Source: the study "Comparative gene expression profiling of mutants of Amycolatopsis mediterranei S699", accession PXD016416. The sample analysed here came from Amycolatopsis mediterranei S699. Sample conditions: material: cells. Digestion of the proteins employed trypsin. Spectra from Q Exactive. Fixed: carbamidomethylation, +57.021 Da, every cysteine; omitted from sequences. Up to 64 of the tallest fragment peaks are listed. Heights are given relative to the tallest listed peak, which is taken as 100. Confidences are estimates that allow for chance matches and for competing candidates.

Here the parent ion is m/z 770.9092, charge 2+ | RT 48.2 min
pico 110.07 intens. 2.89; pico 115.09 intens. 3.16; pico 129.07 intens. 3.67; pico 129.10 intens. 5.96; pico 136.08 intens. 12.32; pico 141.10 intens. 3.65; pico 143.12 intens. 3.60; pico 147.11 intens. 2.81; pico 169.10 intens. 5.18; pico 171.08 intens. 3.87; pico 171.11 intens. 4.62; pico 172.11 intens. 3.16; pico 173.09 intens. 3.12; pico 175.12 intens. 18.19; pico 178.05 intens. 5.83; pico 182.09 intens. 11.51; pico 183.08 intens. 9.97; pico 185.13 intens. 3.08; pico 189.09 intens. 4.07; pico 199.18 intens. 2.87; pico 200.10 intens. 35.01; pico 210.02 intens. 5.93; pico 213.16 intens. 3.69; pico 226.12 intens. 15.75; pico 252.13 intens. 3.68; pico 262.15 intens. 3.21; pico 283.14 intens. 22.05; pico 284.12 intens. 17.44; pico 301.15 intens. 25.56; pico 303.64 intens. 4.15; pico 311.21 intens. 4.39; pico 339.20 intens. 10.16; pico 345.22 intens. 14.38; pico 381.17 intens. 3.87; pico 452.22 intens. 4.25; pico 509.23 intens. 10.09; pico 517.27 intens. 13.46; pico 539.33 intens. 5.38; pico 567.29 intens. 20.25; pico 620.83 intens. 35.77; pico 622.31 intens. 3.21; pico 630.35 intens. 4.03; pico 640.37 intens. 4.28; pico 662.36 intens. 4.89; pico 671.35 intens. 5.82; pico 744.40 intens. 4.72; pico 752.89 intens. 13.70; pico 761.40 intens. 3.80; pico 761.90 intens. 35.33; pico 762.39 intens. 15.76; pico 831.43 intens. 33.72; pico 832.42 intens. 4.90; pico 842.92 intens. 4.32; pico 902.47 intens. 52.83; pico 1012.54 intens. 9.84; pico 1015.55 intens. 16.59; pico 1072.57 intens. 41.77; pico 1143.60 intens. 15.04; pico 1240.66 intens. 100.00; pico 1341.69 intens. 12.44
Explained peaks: 129.07 = int. AG, 141.10 = int. PA-28, 143.12 = int. GL-28, 169.10 = int. PA, 171.11 = int. GL, 172.11 = a2, 173.09 = int. AT, 175.12 = y1, 182.09 = b2-18, 183.08 = b2-17, 185.13 = int. LA, 200.10 = b2, 226.12 = int. PAG, 283.14 = b3-18, 284.12 = b3-17, 301.15 = b3, 339.20 = int. PAGL, 345.22 = y3, 381.17 = b4-17, 452.22 = b5-17, 509.23 = b6-17, 517.27 = y5, 620.83 = y13^2+, 622.31 = b7-17, 630.35 = y6, 662.36 = y14-18^2+, 671.35 = y14^2+, 744.40 = y7, 761.90 = parent-18^2+, 762.39 = parent-17^2+, 831.43 = y8, 902.47 = y9, 1015.55 = y10, 1072.57 = y11, 1143.60 = y12, 1240.66 = y13, 1341.69 = y14
Peptide call: QATPAGLASNLGDAVR
Match confidence: confident
Elemental formula: C64H109N21O23 | Precursor error: +2.2 ppm | Matched intensity: 82% | Backbone bonds with an ion: 12 of 15 | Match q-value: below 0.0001 | Neutral mass: 1539.804 Da